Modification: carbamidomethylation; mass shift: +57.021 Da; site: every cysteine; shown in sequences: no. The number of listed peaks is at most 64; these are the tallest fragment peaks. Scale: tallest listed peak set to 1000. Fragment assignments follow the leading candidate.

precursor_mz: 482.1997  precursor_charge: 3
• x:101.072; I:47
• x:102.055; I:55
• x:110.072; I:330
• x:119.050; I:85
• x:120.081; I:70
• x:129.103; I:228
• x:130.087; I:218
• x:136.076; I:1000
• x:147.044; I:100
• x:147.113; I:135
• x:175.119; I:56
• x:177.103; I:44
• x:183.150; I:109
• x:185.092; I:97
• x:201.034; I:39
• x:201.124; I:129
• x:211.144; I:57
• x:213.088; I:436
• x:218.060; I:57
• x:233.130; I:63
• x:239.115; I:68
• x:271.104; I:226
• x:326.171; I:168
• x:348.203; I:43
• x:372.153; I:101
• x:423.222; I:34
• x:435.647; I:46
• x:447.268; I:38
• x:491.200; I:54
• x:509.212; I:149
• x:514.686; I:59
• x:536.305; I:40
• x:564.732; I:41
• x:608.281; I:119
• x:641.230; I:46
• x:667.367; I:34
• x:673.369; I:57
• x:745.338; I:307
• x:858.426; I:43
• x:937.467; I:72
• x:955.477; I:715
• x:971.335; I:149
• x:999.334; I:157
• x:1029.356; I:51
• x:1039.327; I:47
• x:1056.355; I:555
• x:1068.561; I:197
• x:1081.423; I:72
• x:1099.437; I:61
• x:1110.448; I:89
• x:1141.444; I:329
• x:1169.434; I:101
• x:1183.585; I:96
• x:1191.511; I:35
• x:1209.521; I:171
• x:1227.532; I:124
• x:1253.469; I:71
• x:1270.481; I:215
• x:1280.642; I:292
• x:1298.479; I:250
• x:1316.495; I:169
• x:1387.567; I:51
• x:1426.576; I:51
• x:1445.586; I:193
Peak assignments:
101.072  Q immonium
102.055  E immonium
129.103  y1-H2O+
130.087  y1-NH3+
147.113  y1+
218.060  b2+
564.732  y9++
971.335  a8+
999.334  b8+
1039.327  b9-NH3+
1056.355  b9+
1110.448  y9-H2O+
1141.444  a10+
1169.434  b10+
1209.521  y10-H2O+
1227.532  y10+
1270.481  a11+
1298.479  b11+
1387.567  y11+
Interpretation: GCVNSWQEGLEK, carrying a calcium ion in place of two protons (+37.947 Da) at an undetermined site
Match probability: 90%
From protein: Biotin carboxylase (SMACR_09567, A0A8S8ZG96); Location: 222-233; Protein's organism: Sordaria macrospora; Precursor neutral mass: 1443.577 Da

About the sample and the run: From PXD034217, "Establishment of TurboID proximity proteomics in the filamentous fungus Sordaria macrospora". Material from Sordaria macrospora was analysed. Sample details: material: mycelium; medium: Sordaria Westergaard's medium with 50 nM biotin and 40 mg/L arginine; time: 4 days growth; treatment: biotin boost 10 µM, 30 min; extract: biotin affinity purification (Strep-Tactin). Digestion protease: trypsin. MS instrument: Q Exactive HF. Multiply charged fragments may be listed at their singly charged m/z, since the data were charge-deconvoluted.